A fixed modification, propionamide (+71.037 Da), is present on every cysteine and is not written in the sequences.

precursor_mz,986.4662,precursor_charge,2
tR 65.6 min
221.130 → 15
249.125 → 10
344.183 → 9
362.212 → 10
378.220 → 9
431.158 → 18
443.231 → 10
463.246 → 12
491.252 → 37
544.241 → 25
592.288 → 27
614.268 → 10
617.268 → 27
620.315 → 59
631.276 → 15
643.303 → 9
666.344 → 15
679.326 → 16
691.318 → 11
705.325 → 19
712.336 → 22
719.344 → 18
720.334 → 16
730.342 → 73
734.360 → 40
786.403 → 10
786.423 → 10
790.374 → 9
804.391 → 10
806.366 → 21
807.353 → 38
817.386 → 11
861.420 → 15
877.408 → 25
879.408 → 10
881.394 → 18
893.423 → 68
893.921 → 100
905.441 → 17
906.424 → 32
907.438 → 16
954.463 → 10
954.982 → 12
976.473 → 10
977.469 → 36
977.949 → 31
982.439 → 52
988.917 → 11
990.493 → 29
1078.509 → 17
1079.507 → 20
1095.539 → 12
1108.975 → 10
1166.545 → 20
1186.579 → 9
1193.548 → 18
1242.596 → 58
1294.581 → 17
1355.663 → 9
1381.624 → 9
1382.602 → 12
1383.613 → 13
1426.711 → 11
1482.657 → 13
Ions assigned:
  893.921 y16(2+) isotope
  730.342 b7
  893.423 y16(2+)
  620.315 y6
  1242.596 y11
  982.439 y9
  734.360 y7
  977.469 parent-18(2+)
  977.949 parent-17(2+)
  990.493 b9
  617.268 b6
  544.241 int(PDM[+15.9949]AI)
  877.408 b8
  712.336 b7-18
  1079.507 y10-17 isotope
  881.394 y8
  431.158 int(PDM[+15.9949]A)
  1078.509 y10-17
  861.420 y16-64(2+)
  666.344 b7-64
  1095.539 y10
  1426.711 y13
  1355.663 y12
Proposed peptide: VSPDM[+15.9949]AIFITM[+15.9949]NPGYAGR
Confidence: 70%
Lower-ranked matches: VSP[+15.9949]DMAIFITM[+15.9949]NPGYAGR (5%); other (25%)
These differ only in where the modification sits.
Measured neutral mass: 1970.918 Da

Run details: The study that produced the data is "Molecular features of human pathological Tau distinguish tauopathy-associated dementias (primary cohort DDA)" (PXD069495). The sample originates from Homo sapiens. Recorded for this sample: material: cerebral cortex; clinical group: chronic traumatic encephalopathy; extract: sarkosyl-insoluble fraction. Digest: trypsin. Instrument for these spectra: timsTOF Pro.